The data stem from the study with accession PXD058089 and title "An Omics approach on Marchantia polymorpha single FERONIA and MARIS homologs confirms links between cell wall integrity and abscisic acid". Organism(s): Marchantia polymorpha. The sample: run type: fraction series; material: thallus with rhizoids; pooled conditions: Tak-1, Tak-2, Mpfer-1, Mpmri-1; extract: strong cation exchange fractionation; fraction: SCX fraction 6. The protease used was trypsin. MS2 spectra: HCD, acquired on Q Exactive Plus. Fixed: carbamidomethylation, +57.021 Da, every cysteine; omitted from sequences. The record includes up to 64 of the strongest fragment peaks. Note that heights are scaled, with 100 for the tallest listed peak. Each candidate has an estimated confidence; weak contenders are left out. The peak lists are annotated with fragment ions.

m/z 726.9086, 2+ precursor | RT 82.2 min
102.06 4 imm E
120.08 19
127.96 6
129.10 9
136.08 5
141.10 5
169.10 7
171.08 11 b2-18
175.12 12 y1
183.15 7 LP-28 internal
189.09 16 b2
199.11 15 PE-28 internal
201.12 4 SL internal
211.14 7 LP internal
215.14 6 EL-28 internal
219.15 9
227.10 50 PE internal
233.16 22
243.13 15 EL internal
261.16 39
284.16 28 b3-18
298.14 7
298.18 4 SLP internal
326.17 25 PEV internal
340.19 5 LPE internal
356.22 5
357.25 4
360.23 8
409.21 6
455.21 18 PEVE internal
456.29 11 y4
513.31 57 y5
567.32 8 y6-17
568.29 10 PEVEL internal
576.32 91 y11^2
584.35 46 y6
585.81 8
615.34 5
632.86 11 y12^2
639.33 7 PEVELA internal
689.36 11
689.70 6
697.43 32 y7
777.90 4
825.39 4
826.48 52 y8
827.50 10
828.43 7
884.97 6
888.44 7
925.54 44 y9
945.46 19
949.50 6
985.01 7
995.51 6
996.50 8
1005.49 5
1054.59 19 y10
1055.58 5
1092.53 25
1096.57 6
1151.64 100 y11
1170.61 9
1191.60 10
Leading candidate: TSLPEVELAGPLAR - 0.99
Formula: C64H109N17O21
Monoisotopic mass: 1451.7984 Da
Precursor error: +2.9 ppm
Matched intensity: 69%
Bonds covered: 10 of 13